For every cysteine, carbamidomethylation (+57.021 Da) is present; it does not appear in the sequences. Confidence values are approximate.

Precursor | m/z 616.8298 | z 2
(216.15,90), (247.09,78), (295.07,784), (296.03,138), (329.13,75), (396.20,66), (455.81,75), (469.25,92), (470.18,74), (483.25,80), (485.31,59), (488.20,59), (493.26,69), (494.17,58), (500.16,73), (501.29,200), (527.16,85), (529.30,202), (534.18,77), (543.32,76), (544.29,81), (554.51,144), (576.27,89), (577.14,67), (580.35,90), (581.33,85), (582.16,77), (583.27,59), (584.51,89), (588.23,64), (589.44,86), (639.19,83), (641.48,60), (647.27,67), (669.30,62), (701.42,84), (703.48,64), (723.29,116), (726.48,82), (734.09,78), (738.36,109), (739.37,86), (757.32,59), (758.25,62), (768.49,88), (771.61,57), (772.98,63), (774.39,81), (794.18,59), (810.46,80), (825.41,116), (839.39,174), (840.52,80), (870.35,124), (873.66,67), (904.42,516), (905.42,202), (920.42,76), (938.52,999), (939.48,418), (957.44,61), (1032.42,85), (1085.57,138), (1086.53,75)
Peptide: ISKPGN[Deamidated]GALVFE (confidence 95%)
Theoretical neutral mass: 1231.6449 Da; Error: +0.2 ppm; Backbone bonds with an ion: 7 of 11; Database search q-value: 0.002; From protein: Mitochondrial acidic protein mam33 (SPBC776.07, O94675); Location: 164-175; Taxon: Schizosaccharomyces pombe; Stretches of unproven order: I1-S2, P4-G5, N6-A8
Fragment assignments:
* 295.07 = y2
* 329.13 = b3
* 483.25 = b5
* 580.35 = b6-H2O
* 726.48 = b8
* 839.39 = b9
* 840.52 = b9 M+1
* 904.42 = y9
* 905.42 = y9 M+1
* 920.42 = b10-H2O
* 938.52 = b10
* 939.48 = b10 M+1
* 1032.42 = y10
* 1085.57 = b11
* 1086.53 = b11 M+1

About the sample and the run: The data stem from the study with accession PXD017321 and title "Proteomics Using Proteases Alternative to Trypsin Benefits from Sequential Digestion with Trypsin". The sample is from Schizosaccharomyces pombe OY26. The sample: strain: oy26; material: whole cell lysate; extract: in-gel digest with GluC. Proteins were cut into peptides with Glu-C. Instrument used: LTQ Orbitrap Elite. Fragmentation used: CID. Fragment masses are of low resolution, good to about 0.5 m/z.